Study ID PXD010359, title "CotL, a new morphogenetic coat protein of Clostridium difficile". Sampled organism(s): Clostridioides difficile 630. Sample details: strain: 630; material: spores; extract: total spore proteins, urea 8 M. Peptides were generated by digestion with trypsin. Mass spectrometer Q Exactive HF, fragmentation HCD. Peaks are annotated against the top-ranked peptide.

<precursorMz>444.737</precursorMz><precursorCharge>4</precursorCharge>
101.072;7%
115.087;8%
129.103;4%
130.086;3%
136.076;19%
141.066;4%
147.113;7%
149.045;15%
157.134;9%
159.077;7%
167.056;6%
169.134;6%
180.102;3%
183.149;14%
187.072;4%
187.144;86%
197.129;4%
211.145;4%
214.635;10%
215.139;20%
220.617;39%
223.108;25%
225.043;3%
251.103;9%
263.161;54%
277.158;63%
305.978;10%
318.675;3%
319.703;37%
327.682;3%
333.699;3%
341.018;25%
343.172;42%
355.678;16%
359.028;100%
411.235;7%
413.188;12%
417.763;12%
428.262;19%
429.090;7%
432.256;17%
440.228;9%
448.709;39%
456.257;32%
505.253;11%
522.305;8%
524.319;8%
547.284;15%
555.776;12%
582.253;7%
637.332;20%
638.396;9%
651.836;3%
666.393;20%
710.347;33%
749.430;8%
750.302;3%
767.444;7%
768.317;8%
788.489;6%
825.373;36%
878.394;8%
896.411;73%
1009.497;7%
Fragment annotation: {"y1 +K": 147.113, "y3 +RE": 432.256, "y4 +D": 547.284, "y5 +Y": 710.347, "y5^2+": 355.678, "y6 +D": 825.373, "y6^2+": 413.188, "y7 +A": 896.411, "y7^2+": 448.709, "y8 +I": 1009.497, "y8^2+": 505.253, "y9^2+ +T": 555.776, "b2 +GE": 187.072, "b3 +R": 343.172, "b4 +I": 456.257, "b5^2+ +P": 277.158, "b6 +L": 666.393, "b6^2+": 333.699, "b7 +T": 767.444, "y1-18": 129.103, "y1-17": 130.086, "y7-18": 878.394, "y11-18^2+": 651.836, "b7-18": 749.430, "a2": 159.077, "a4": 428.262, "a6": 638.396, "internal IP-28": 183.149, "internal LT-28": 187.144, "internal LT-18": 197.129, "internal IP": 211.145, "internal LT": 215.139, "Y immonium": 136.076}
Best hit: GERIPLTIADYDREK
ID confidence: 99%
PTMs: none | Chemical formula: C77H126N22O26 | Explained intensity: 58% | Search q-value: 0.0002 | Protein match: Ferredoxin--NADP(+) reductase subunit alpha (CD630_15360, Q18C55) | Residues: 43-57 | Protein's organism: Clostridioides difficile | Observed mass: 1774.919 Da | Stretches of unproven order: G1-E2, R13-E14